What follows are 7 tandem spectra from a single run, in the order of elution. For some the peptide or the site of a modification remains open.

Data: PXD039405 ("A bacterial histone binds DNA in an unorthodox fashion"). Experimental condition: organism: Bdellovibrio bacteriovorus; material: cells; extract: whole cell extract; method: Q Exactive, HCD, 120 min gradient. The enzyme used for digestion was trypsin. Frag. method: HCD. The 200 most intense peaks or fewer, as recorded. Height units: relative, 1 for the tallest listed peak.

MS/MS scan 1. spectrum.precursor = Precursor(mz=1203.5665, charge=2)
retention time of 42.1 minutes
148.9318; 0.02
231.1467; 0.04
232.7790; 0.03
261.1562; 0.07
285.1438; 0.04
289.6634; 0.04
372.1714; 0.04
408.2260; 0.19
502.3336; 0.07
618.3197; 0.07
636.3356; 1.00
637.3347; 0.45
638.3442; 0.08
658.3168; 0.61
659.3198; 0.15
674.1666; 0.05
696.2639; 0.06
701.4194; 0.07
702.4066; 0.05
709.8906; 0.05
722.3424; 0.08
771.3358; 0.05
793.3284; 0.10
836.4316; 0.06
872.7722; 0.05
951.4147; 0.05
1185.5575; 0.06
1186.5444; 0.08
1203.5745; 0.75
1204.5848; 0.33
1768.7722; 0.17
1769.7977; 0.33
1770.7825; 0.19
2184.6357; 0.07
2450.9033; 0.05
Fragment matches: nothing assigned
Likeliest peptide: unidentified

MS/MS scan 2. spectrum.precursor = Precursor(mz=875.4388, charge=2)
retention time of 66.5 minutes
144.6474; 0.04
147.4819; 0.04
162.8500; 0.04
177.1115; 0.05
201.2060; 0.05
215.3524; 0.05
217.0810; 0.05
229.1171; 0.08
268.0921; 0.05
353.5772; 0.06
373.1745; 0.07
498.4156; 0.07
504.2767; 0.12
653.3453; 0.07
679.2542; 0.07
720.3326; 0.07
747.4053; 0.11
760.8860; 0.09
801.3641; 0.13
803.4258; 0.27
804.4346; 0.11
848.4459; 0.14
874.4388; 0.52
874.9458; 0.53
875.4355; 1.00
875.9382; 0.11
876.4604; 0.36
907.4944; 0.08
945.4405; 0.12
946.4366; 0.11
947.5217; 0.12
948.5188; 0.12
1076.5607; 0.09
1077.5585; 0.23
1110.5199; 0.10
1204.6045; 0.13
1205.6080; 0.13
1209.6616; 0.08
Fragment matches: nothing assigned
Likeliest peptide: unassigned

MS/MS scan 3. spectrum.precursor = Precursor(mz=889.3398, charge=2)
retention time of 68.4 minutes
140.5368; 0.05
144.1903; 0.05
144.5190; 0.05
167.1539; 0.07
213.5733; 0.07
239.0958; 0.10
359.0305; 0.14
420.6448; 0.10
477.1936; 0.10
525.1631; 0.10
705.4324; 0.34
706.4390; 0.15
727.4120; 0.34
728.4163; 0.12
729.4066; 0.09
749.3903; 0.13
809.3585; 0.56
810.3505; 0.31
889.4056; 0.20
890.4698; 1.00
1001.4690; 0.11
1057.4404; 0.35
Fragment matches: nothing assigned
Likeliest peptide: unidentified

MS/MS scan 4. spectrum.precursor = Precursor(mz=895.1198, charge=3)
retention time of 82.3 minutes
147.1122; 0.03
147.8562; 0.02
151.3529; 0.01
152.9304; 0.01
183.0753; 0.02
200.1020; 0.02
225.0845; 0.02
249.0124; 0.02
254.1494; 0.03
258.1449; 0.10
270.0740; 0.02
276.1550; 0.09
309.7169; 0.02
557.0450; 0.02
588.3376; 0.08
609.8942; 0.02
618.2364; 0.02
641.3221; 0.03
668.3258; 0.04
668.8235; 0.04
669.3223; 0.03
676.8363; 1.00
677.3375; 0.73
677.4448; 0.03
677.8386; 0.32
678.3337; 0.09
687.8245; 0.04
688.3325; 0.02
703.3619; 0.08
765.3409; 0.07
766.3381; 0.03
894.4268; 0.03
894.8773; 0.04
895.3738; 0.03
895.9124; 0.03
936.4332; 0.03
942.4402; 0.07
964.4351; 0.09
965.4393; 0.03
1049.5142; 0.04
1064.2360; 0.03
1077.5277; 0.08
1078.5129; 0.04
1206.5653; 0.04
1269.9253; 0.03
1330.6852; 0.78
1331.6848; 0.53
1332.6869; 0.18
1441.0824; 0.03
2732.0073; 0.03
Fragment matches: nothing assigned
Likeliest peptide: unknown

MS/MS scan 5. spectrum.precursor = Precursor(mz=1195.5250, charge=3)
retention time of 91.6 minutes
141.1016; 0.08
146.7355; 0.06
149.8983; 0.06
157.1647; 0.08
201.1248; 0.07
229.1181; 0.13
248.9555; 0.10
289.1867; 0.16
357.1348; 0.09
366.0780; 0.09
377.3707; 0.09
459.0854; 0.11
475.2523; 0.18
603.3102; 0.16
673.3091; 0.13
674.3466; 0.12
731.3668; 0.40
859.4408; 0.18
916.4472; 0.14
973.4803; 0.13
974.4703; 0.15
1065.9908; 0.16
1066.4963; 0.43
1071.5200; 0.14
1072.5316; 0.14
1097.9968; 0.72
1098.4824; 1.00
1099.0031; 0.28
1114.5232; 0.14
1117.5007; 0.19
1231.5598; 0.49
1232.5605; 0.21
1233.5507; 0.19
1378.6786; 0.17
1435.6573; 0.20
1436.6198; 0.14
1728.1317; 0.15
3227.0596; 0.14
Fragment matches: nothing assigned
Likeliest peptide: no confident match

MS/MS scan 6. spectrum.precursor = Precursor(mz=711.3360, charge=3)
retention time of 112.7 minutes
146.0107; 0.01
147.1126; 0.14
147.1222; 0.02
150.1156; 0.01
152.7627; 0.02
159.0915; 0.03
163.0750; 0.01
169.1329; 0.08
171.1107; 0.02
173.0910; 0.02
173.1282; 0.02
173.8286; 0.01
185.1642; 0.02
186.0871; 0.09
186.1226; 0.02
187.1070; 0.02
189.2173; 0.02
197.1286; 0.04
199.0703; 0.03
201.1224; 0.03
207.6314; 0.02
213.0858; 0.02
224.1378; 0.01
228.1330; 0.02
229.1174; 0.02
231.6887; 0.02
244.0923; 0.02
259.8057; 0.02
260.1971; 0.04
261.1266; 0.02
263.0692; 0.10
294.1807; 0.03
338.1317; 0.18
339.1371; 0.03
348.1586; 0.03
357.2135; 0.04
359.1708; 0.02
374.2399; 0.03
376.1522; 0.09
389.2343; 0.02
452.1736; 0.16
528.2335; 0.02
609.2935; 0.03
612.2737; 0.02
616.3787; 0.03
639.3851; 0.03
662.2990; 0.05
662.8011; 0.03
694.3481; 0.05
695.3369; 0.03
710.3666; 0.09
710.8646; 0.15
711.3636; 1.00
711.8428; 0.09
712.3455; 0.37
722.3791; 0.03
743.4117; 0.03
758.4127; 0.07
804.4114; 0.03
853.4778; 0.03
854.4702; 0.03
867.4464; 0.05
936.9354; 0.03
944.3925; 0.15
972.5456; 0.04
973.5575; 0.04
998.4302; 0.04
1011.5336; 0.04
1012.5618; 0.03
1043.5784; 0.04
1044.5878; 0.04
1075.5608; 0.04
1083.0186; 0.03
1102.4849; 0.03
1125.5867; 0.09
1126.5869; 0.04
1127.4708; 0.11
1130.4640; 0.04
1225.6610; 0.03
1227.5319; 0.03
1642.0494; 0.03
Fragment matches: nothing assigned
Likeliest peptide: unknown

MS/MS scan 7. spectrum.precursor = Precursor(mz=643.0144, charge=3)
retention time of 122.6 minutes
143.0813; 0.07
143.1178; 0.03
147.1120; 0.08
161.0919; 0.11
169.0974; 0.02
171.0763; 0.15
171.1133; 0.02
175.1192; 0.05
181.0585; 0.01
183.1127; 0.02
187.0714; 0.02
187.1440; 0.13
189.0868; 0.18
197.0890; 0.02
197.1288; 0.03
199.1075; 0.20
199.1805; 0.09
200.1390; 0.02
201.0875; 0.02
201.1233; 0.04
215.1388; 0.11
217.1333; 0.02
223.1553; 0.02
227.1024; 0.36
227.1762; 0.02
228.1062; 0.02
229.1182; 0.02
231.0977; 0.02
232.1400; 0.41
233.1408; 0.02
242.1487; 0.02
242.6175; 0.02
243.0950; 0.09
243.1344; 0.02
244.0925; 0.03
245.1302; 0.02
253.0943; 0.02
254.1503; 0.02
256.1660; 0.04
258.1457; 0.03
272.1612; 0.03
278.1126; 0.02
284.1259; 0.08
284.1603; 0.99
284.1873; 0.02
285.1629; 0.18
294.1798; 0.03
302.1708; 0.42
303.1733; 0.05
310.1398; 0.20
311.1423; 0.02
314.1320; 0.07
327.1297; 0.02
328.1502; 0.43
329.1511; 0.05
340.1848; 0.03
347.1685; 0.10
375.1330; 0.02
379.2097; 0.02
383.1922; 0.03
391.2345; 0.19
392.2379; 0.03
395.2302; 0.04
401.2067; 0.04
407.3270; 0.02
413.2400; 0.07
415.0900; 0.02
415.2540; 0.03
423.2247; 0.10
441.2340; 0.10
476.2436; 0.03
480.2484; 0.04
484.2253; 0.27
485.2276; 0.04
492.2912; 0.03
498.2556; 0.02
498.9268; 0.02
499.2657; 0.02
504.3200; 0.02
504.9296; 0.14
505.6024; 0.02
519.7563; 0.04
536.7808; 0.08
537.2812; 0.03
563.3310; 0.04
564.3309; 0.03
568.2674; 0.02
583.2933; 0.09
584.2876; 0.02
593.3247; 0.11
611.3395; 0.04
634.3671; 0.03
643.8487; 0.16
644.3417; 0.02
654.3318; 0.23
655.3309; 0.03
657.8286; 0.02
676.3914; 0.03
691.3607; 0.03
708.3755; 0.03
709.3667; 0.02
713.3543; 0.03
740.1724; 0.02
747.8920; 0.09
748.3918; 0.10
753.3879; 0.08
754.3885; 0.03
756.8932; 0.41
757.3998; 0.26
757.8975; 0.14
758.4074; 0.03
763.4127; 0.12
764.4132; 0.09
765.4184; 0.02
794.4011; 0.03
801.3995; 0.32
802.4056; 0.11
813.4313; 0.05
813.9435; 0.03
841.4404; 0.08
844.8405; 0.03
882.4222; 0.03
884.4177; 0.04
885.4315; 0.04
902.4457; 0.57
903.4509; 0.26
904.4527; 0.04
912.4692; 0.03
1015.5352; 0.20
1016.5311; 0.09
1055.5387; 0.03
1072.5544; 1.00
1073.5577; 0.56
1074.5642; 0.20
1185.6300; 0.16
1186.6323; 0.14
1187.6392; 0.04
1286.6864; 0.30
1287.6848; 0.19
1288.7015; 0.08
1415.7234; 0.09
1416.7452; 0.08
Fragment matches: nothing assigned
Likeliest peptide: no confident match